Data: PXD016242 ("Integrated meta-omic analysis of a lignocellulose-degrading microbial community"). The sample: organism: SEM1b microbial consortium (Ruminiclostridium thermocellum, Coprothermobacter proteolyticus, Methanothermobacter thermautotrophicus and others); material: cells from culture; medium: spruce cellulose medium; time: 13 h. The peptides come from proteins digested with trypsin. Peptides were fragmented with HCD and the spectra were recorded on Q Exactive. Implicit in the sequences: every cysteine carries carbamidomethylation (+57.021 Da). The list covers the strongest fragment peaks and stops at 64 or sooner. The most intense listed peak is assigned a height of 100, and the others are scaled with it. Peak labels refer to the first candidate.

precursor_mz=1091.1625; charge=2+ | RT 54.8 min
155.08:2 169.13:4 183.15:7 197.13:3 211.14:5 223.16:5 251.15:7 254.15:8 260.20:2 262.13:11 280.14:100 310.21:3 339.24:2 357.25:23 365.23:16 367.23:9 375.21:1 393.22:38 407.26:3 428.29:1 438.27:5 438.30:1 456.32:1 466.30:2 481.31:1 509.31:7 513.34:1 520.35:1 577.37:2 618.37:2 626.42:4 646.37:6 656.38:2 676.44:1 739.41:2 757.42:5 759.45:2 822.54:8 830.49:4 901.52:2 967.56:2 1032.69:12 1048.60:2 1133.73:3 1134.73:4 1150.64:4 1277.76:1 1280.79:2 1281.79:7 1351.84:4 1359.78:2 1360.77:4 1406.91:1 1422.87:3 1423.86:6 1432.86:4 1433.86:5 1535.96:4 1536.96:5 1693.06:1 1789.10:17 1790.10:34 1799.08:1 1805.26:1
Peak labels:
int. PG: 155.08
int. PV-CO: 169.13
int. LP-CO: 183.15
int. PV: 197.13
int. LP: 211.14
int. HL-CO: 223.16
int. HL: 251.15
int. PGV: 254.15
y2: 260.20
b3-H2O: 262.13
b3: 280.14
int. LPV: 310.21
y3-H2O: 339.24
y3: 357.25
a4: 365.23
int. LPGV: 367.23
b4-H2O: 375.21
b4: 393.22
int. PLPV: 407.26
int. PGVLA: 438.27
y4: 456.32
int. PVIGV: 466.30
int. PGVLAA: 509.31
y5: 513.34
int. PLPVI: 520.35
int. PLPVIG: 577.37
a7: 618.37
y6: 626.42
b7: 646.37
b8: 759.45
y8: 822.54
b9: 830.49
b10: 901.52
y10: 1032.69
b11: 1048.60
y11: 1133.73
y11+i: 1134.73
y12: 1280.79
y13: 1351.84
b14: 1359.78
y14: 1422.87
y14+i: 1423.86
y15: 1535.96
y15+i: 1536.96
y18: 1789.10
y18+i: 1790.10
Proposed sequence: AAHLPGVLAAFTPLPVIGVPIK
Estimated confidence: secure, 99%
Modified residues: none
Chemical formula: C106H173N25O24
Monoisotopic mass: 2180.3085 Da
Explained intensity: 90%
Cleavages seen: 14 of 21
Protein's organism: Acetivibrio thermocellus